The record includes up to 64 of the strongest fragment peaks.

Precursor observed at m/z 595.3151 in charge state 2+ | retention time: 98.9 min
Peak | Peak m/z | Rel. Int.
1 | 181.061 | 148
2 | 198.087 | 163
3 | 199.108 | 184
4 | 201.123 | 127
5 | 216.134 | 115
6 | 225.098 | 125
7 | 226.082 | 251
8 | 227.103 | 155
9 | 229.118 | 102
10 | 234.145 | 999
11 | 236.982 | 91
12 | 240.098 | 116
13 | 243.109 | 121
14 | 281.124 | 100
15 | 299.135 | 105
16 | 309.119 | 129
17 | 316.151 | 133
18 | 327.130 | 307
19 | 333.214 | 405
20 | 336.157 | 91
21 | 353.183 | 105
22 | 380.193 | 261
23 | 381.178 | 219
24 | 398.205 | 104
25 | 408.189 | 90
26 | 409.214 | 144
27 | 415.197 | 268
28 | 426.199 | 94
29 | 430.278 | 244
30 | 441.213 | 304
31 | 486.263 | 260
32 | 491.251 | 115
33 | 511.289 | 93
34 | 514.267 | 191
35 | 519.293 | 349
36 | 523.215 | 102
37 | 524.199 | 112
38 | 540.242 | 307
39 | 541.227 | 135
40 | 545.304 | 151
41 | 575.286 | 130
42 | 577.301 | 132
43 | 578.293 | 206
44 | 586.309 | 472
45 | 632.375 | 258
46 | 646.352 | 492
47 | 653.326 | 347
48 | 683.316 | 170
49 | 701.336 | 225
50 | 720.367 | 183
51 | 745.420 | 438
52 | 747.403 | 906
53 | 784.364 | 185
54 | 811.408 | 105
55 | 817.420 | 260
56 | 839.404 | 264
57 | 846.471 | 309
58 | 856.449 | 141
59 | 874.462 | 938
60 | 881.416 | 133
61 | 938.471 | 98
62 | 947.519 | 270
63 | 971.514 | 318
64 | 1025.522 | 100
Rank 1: QNTVDLWVSK
Conf.: 99%
PTMs: none; Mass error: +1.5 ppm; Bond coverage: 7 of 9; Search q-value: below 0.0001; Precursor neutral mass: 1188.616 Da; Stretches of unproven order: Q1-N2, S9-K10
Ion assignments: internal-TV 201.123, y2-H2O 216.134, b2-H2O 225.098, b2-NH3 226.082, internal-DL 229.118, y2 234.145, b2 243.109, internal-TVD 316.151, b3-NH3 327.130, y3 333.214, internal-DLW 415.197, b4-NH3 426.199, internal-VDLW 514.267, y4 519.293, b5-H2O 540.242, b5-NH3 541.227, prec-H2O 2+ 586.309, y5 632.375, b6-H2O 653.326, y6 747.403, b7-H2O 839.404, y7 846.471, b8-H2O 938.471, y8 947.519

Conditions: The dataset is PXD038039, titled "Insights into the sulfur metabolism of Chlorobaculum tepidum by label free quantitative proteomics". Species: Chlorobaculum tepidum TLS. Recorded for this sample: material: whole cell lysate; time: 20 hours post incubation. Digested with trypsin. Note that fragmentation was by HCD.